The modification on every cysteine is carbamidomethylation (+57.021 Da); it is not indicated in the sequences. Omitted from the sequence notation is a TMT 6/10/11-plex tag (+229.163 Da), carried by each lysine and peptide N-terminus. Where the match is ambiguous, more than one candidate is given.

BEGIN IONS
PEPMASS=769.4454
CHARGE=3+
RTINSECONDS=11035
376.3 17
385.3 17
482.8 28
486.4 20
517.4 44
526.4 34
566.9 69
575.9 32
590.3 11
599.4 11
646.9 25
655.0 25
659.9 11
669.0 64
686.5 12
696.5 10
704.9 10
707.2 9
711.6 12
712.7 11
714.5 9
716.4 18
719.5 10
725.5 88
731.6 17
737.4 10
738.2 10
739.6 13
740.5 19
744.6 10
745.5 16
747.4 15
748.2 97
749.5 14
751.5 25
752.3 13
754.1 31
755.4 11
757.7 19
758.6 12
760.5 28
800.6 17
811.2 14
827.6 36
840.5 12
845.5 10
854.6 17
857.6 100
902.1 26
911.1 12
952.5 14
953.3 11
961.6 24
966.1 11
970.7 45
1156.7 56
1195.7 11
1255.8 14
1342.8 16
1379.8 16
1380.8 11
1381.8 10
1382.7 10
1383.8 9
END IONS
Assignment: LGQVSIHSVWLGNSITPLR
Assignment confidence: very strong, 99%
Modified residues: only the fixed ones; Molecular formula: C102[13C]4H173N28[15N]O28; Calculated mass: 2305.3109 Da; Protein: Huntingtin (HTT, P42858); Precursor neutral mass: 2305.314 Da
Interpreted peaks: 385.3 y3, 482.8 b7(2+), 486.4 y4, 526.4 b8(2+), 566.9 b9-H2O(2+), 575.9 b9(2+), 599.4 y5, 669.0 b10(2+), 686.5 y6, 696.5 b5-H2O, 714.5 b5, 725.5 b11(2+), 731.6 y13-H2O(2+), 740.5 y13(2+), 754.1 b12(2+), 800.6 y7, 811.2 b13(2+), 827.6 b6, 840.5 y15(2+) or y8-NH3, 854.6 b14(2+), 857.6 y8, 902.1 b15-H2O(2+), 911.1 b15(2+), 961.6 b16(2+), 970.7 y9, 1156.7 y10, 1255.8 y11, 1342.8 y12

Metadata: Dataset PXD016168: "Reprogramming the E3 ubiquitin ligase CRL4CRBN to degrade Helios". Organism of origin: Homo sapiens. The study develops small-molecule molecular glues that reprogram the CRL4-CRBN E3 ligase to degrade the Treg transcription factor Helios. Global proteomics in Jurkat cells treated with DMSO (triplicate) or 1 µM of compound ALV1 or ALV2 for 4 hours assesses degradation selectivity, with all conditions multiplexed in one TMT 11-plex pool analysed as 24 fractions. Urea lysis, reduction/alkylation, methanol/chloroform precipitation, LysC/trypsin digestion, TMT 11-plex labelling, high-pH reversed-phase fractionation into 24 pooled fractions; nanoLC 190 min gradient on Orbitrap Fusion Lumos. Experimental condition: run type: fraction series; strain: Jurkat; material: cells; health: T-cell acute lymphoblastic leukemia cell line; time: 4 hours; tmt channels: vehicle (DMSO) x3, ALV1 1 µM, ALV2 1 µM; fraction: 18. Cleavage enzyme: trypsin. Instrument and fragmentation method: Orbitrap Fusion Lumos, CID. MS2 resolution: low (0.5 m/z tolerance).